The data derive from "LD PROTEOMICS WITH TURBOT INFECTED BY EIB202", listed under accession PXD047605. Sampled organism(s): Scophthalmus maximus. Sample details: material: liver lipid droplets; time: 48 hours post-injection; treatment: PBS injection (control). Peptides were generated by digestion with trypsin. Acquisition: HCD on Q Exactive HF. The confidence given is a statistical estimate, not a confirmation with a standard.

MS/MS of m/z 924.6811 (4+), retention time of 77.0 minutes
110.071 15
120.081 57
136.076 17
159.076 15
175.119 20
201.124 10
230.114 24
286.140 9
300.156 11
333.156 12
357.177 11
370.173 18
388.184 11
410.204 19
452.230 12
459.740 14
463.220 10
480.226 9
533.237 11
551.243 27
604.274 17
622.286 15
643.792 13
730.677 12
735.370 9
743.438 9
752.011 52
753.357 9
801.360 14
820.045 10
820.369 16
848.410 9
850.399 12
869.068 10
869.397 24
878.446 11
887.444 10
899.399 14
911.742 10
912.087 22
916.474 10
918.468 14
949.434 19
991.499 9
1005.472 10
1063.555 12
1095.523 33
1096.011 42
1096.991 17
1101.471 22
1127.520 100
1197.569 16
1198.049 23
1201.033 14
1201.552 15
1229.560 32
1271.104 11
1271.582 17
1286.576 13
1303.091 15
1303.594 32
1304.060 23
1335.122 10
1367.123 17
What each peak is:
  175.119 y1 +R
  1101.471 y9
  1229.560 y10 +K
  1286.576 y11 +G
  643.792 y11(2+)
  899.399 y15(2+)
  1005.472 y17(2+) +LV
  1127.520 y19(2+) +PM[Oxidation]
  752.011 y19(3+)
  1201.033 y20(2+) +F
  820.045 y21(3+) +G
  1303.091 y22(2+) +F
  869.068 y22(3+)
  1367.123 y24(2+) +GA
  911.742 y24(3+)
  949.434 y25(3+) +L
  159.076 b2 +SA
  388.184 b4 +TQ
  551.243 b5 +Y
  622.286 b6 +A
  735.370 b7 +L
  850.399 b8 +D
  1335.122 y24-CH4SO(2+)
  370.173 b4-H2O
  533.237 b5-H2O
  604.274 b6-H2O
  230.114 TQ internal
  286.140 DLG internal
  300.156 ALD internal
  333.156 GAFG internal
  357.177 DLGA internal
  463.220 YALD internal
  110.071 imm. H
  120.081 imm. F
  136.076 imm. Y
  869.397 y22(3+) isotope
  1303.594 y22(2+) isotope
Sequence: SATQYALDLGAFGFPM[Oxidation]LVC[Carbamidomethyl]HVDGKPEM[Oxidation]FFGSDR, secure, 99%
Mods: oxidation on M16, carbamidomethylation on C19 and oxidation on M27
Formula: C165H243N41O50S3
Monoisotopic mass: 3694.6895 Da
Mass error: +1.6 ppm
Precursor neutral mass: 3694.695 Da
Order not shown by the fragments: S1-A2, T3-Q4, G10-A11, P15-M16, L17-V18, C19-D22, P25-D32